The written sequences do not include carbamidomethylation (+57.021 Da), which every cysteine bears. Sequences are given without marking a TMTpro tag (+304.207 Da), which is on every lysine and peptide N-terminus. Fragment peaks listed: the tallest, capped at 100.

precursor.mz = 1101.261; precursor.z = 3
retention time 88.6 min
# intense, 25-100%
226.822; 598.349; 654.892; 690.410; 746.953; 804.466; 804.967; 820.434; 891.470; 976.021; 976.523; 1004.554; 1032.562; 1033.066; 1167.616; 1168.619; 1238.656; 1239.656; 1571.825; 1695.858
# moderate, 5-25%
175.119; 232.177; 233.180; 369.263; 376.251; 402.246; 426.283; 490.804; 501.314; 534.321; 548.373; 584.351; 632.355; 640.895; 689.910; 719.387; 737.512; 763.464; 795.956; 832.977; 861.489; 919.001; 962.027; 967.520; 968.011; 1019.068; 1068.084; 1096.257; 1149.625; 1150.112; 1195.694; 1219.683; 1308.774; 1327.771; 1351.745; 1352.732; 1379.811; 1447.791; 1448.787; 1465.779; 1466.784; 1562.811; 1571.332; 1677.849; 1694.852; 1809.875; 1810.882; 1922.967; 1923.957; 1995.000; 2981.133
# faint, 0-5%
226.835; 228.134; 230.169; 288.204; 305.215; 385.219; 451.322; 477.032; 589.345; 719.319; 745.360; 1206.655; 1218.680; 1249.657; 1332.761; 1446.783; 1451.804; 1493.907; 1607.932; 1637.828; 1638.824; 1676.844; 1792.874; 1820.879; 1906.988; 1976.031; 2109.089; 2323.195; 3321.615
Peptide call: KNESQLALDGGDNLAYIATSMVNLR
Confidence: firm
Not ruled out: none found
Mods: only the fixed ones
Chemical formula: C130[13C]14H239N35[15N]4O46S
Residues whose order the peaks leave open: none
Peak assignments: y1 +R (175.12) | y2 +L (288.20) | y3 +N (402.25) | y4 +V (501.31) | y5 +M (632.36) | y6 +S (719.39) | y7 +T (820.43) | y8 +A (891.47) | y9 +I (1004.55) | y10 +Y (1167.62) | y11 +A (1238.66) | y12 +L (1351.75) | y13 +N (1465.78) | y15 +GD (1637.83) | y16 +G (1694.85) | y17 +D (1809.88) | y18 +L (1922.97) | b1 +K (737.51) | b1++ (369.26) | b2++ +N (426.28) | b3++ +E (490.80) | b4++ +S (534.32) | b5 +Q (1195.69) | b5++ (598.35) | b6 +L (1308.77) | b6++ (654.89) | b7 +A (1379.81) | b7++ (690.41) | b8++ +L (746.95) | b9 +D (1607.93) | b9++ (804.47) | b10++ +G (832.98) | b11++ +G (861.49) | b12++ +D (919.00) | b13++ +N (976.02) | b14++ +L (1032.56) | b15++ +A (1068.08) | b16++ +Y (1149.63) | y3-NH3 (385.22) | y14-H2O (1562.81) | y16-H2O (1676.84) | b5-H2O++ (589.35) | b9-NH3++ (795.96) | internal NL (228.13) | intact tag (305.22) | b9++ isotope (804.97) | b13++ isotope (976.52) | b14++ isotope (1033.07) | y10 isotope (1168.62) | y11 isotope (1239.66) | y13 isotope (1466.78) | y15 isotope (1638.82) | y16-H2O isotope (1677.85) | y16 isotope (1695.86) | y17 isotope (1810.88) | y18 isotope (1923.96)

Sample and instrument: The digesting enzyme was trypsin. Acquired on Orbitrap Fusion Lumos.